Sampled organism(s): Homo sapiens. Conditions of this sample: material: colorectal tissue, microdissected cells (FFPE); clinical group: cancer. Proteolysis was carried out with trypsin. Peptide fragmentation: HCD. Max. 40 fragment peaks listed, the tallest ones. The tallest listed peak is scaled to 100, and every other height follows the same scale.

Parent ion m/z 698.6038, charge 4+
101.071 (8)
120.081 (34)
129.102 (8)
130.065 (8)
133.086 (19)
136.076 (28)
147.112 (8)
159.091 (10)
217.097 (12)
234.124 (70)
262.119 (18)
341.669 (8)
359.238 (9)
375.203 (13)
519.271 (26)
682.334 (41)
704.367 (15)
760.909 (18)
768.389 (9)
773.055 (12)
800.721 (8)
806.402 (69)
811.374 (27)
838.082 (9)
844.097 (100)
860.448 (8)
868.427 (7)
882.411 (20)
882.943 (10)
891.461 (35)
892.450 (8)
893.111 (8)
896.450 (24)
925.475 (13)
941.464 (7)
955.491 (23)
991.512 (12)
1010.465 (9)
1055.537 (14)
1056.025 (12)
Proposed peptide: NFITAEELRRELPPDQAEYC(+57.02)IAR (confidence 90%)
Monoisotopic mass: 2790.3759 Da
Precursor error: +3.6 ppm
Protein: Alpha-actinin-4 (ACTN4, O43707)
Protein positions: 860-882
Species: Homo sapiens
Order taken from the database: T4-D15, I21-R23
Peak annotations:
- 101.07: imm. Q
- 120.08: imm. F
- 136.08: imm. Y
- 234.12: a2
- 262.12: b2
- 341.67: y5^2
- 359.24: y3
- 375.20: b3
- 519.27: y4
- 682.33: y5
- 806.40: y20^3
- 811.37: y6
- 844.10: y21^3
- 882.41: y7
- 882.94: b15-NH3^2
- 891.46: b15^2
- 893.11: y22^3
- 955.49: b16^2
- 1010.47: y8
- 1055.54: b18^2